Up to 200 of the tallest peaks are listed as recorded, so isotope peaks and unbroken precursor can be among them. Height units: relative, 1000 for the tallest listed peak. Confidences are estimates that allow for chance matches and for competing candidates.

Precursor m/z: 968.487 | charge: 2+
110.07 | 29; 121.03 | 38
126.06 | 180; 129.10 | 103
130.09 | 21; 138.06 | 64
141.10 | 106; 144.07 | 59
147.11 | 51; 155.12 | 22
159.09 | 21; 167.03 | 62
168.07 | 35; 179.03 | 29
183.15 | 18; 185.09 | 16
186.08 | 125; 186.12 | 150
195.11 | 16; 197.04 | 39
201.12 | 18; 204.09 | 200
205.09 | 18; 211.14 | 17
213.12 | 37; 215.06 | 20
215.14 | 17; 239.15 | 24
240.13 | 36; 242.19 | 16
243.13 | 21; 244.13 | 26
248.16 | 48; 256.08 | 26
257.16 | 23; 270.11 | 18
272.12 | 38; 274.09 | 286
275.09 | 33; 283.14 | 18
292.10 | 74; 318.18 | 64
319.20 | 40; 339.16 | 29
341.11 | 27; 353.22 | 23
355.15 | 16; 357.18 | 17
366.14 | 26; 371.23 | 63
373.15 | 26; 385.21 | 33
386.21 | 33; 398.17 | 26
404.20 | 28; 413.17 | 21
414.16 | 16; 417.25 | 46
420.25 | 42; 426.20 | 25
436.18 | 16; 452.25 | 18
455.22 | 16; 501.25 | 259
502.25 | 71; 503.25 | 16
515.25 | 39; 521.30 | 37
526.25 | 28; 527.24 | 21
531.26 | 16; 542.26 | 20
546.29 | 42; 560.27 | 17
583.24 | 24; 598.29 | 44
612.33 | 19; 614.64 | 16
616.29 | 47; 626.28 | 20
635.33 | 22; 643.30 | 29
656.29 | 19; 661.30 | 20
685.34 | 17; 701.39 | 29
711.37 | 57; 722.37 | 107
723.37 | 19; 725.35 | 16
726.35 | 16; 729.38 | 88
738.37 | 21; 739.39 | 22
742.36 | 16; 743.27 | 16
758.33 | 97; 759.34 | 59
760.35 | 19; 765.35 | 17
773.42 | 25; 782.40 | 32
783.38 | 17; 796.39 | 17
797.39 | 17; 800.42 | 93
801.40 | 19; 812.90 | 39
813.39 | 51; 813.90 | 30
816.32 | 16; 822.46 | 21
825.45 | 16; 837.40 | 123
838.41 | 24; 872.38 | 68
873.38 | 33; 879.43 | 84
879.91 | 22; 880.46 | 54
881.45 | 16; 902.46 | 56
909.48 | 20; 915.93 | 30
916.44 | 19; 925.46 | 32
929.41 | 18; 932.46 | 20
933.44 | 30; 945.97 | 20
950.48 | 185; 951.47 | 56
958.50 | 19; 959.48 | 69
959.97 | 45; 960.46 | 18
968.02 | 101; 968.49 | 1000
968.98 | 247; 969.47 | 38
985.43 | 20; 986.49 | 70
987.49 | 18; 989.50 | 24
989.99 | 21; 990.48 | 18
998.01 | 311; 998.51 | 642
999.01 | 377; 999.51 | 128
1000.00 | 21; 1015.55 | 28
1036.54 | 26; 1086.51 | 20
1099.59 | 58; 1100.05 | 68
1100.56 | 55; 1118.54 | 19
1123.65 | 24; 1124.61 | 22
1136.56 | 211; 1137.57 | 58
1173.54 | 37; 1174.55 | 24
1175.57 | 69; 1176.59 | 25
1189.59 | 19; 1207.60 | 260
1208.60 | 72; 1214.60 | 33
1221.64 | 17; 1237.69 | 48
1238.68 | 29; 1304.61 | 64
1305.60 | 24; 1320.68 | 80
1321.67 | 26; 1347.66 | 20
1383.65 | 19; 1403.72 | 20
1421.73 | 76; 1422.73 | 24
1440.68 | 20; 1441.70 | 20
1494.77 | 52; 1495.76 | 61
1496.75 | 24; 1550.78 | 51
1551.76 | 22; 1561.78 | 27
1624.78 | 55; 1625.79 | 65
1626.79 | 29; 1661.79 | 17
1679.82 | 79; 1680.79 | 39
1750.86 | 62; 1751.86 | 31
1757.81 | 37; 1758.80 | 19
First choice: (cam)-KAEETIAWLDSNTTATK, more likely than not, 70%; K(cam)AEETIAWLDSNTTATK, less likely, 20%
What each peak is (top candidate): 147.11 -> y1 | 248.16 -> y2 | 319.20 -> y3 | 420.25 -> y4 | 521.30 -> y5 | 635.33 -> y6 | 722.37 -> y7 | 837.40 -> y8 | 950.48 -> y9 | 1136.56 -> y10 | 1207.60 -> y11 | 1320.68 -> y12 | 1421.73 -> y13 | 711.37 -> y13^2+ | 1550.78 -> y14 | 1679.82 -> y15 | 1750.86 -> y16 | 186.12 -> b1 | 257.16 -> b2 | 386.21 -> b3 | 515.25 -> b4 | 616.29 -> b5 | 729.38 -> b6 | 800.42 -> b7 | 986.49 -> b8 | 1099.59 -> b9 | 1214.60 -> b10 | 129.10 -> y1-18 | 130.09 -> y1-17 | 1118.54 -> y10-18 | 560.27 -> y10-17^2+ | 1189.59 -> y11-18 | 1403.72 -> y13-18 | 1661.79 -> y15-18 | 239.15 -> b2-18 | 240.13 -> b2-17 | 598.29 -> b5-18 | 782.40 -> b7-18 | 701.39 -> a6 | 958.50 -> a8 | 959.48 -> prec-18^2+ | 959.97 -> prec-17^2+ | 968.49 -> prec^2+ | 159.09 -> imm. W | 723.37 -> y7 M+1 | 960.46 -> prec-17^2+ M+1 | 1137.57 -> y10 M+1 | 1208.60 -> y11 M+1 | 1422.73 -> y13 M+1 | 1751.86 -> y16 M+1

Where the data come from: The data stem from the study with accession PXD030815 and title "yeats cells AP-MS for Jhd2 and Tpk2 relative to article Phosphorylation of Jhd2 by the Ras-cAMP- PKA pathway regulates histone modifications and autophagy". Organism of origin: Saccharomyces cerevisiae. Sample details: material: affinity-purified protein complexes from cell lysate; medium: YPD rich medium; time: grown to OD600 1.0; extract: anti-FLAG or IgG bead affinity purification, on-bead trypsin digest. Peptides were generated by digestion with trypsin. Spectra were recorded on Q Exactive HF using HCD fragmentation.